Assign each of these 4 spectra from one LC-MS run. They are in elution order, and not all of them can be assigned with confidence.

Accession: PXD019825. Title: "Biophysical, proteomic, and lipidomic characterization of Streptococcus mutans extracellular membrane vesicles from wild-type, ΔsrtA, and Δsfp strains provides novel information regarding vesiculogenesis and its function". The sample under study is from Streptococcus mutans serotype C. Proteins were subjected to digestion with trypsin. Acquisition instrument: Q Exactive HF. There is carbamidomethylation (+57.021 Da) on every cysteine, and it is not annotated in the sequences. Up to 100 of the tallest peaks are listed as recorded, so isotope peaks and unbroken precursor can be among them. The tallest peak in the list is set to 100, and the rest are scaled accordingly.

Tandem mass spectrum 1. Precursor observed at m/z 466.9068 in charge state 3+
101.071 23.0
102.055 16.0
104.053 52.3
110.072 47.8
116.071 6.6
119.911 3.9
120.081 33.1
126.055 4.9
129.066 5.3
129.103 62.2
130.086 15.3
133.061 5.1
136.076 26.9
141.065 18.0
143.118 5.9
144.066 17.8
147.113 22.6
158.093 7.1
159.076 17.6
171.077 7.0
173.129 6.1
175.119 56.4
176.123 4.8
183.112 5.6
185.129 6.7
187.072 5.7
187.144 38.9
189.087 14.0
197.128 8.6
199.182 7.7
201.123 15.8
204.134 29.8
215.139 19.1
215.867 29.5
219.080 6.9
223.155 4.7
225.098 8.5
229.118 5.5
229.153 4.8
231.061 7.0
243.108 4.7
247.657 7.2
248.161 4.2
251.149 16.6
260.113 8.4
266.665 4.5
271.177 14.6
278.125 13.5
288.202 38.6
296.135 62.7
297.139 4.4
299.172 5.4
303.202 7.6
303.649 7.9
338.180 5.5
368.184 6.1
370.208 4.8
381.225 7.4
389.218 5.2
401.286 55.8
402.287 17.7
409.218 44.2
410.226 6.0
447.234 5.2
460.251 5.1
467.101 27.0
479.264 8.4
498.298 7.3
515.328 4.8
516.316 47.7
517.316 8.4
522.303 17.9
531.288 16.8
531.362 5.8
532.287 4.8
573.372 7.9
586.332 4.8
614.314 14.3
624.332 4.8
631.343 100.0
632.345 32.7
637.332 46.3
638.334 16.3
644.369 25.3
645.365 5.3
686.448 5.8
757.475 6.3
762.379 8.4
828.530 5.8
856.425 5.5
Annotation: nothing assigned
Possible identities: none found

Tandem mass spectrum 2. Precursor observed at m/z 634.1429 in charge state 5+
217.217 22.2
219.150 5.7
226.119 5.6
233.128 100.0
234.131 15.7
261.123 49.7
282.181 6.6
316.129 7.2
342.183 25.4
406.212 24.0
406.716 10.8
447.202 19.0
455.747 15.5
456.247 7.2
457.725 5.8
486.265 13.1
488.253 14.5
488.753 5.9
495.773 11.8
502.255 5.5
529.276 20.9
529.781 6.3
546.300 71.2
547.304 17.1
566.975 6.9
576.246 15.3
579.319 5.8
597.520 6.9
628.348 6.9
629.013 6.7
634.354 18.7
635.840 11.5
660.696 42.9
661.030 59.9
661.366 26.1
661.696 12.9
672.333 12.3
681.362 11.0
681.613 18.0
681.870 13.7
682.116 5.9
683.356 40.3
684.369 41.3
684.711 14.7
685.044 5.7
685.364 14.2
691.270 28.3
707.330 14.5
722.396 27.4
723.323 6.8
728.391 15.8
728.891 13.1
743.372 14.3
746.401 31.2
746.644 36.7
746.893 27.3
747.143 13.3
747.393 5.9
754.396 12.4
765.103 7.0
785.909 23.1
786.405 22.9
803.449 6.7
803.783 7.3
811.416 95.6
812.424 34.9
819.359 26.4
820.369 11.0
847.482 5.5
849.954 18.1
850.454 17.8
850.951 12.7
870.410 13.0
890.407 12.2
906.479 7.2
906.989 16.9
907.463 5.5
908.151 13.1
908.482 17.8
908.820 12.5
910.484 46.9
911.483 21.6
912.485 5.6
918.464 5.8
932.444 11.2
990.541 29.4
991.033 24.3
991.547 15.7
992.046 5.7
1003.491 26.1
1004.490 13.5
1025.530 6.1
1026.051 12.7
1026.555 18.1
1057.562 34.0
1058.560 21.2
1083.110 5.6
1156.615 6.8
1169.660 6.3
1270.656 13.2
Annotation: nothing assigned
Possible identities: unknown

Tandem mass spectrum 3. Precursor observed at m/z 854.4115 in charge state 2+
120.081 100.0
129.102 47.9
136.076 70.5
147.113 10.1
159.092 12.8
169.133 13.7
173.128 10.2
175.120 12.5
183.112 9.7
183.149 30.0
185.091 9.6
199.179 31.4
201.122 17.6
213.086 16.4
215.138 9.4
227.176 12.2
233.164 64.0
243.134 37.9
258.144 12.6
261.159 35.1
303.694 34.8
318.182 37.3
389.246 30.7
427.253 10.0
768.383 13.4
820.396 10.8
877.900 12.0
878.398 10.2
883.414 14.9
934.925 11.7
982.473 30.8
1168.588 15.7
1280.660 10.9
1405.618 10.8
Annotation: nothing assigned
Possible identities: not identified

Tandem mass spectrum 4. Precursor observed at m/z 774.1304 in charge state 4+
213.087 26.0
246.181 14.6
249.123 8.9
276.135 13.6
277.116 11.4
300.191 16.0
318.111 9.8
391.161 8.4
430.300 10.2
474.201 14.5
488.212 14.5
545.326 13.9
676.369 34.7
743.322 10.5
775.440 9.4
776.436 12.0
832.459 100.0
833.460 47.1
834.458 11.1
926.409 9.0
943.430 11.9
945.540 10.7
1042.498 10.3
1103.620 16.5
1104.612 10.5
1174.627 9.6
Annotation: nothing assigned
Possible identities: none found